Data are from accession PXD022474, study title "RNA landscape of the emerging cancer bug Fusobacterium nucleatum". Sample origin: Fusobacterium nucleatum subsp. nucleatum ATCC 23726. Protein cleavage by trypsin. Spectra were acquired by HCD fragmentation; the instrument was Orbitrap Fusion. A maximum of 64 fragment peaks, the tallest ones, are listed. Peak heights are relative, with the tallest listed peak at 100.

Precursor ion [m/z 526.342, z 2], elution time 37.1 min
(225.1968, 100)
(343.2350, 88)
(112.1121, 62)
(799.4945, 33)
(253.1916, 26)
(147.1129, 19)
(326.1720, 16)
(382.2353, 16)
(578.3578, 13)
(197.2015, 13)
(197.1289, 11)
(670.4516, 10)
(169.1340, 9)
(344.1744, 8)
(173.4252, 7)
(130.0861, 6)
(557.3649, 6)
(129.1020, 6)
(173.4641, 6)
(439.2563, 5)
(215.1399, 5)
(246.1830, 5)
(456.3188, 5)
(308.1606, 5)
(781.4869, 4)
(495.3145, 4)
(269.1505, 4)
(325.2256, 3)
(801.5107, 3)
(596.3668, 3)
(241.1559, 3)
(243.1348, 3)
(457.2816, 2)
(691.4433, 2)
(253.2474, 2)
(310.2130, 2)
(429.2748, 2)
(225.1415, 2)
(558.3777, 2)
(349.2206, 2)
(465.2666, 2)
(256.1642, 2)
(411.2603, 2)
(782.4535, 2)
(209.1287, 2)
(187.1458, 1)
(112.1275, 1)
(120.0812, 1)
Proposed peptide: [Delta:H(2)C(2)]-IIEITIPVK
How sure: 85%
Intensity explained: 83%; Bond coverage: 7 of 8; Protein match: Glutamate dehydrogenase (gluD, D5RE87); Residues: 39-47; Species: Fusobacterium nucleatum
Matched peaks: 112.1121 is a1+ | 129.1020 is y1-H2O+ | 130.0861 is y1-NH3+ | 147.1129 is y1+ | 169.1340 is internal PV-CO | 187.1458 is internal IT-CO | 197.1289 is internal PV | 215.1399 is internal IT | 225.1968 is a2+ | 243.1348 is internal IE | 246.1830 is y2+ | 253.1916 is b2+ | 310.2130 is internal IPV | 325.2256 is y3-H2O+ | 343.2350 is y3+ | 382.2353 is b3+ | 411.2603 is internal TIPV | 456.3188 is y4+ | 495.3145 is b4+ | 557.3649 is y5+ | 578.3578 is b5-H2O+ | 596.3668 is b5+ | 670.4516 is y6+ | 691.4433 is b6-H2O+ | 781.4869 is y7-H2O+ | 799.4945 is y7+